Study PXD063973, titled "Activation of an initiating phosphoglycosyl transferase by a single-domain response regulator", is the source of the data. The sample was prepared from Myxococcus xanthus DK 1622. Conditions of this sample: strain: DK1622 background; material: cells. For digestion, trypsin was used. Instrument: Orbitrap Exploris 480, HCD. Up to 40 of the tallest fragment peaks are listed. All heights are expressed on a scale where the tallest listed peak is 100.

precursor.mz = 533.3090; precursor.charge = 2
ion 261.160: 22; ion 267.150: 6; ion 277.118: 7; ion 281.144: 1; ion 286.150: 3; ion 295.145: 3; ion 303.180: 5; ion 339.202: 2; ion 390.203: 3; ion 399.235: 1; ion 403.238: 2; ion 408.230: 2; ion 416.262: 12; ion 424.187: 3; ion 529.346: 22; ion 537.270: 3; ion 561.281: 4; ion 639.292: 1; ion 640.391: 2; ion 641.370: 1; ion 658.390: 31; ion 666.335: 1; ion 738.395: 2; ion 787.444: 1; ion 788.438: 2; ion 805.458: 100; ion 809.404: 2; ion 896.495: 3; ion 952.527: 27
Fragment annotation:
- y2 +QR, 303.180
- y3 +I, 416.262
- y4 +I, 529.346
- y5 +E, 658.390
- y6 +F, 805.458
- y7 +F, 952.527
- b2 +IF, 261.160
- b3 +F, 408.230
- b4 +E, 537.270
- y2-NH3, 286.150
- y3-NH3, 399.235
- y6-H2O, 787.444
- y6-NH3, 788.438
- internal FF-CO, 267.150
- internal FE, 277.118
- internal FF, 295.145
- internal FEI, 390.203
- internal FFE, 424.187
Possible identities:
- IFFEIIQR (0.99)
Modifications: none
Elemental formula: C52H80N12O12
Calculated monoisotopic mass: 1064.6019 Da
Intensity explained: 92%
Backbone bonds with an ion: 6 of 7
Protein match: 4-hydroxyphenylpyruvate dioxygenase (hppD, Q1D8M0)
Position in protein: 316-323
Protein's organism: Myxococcus xanthus
Precursor neutral mass: 1064.603 Da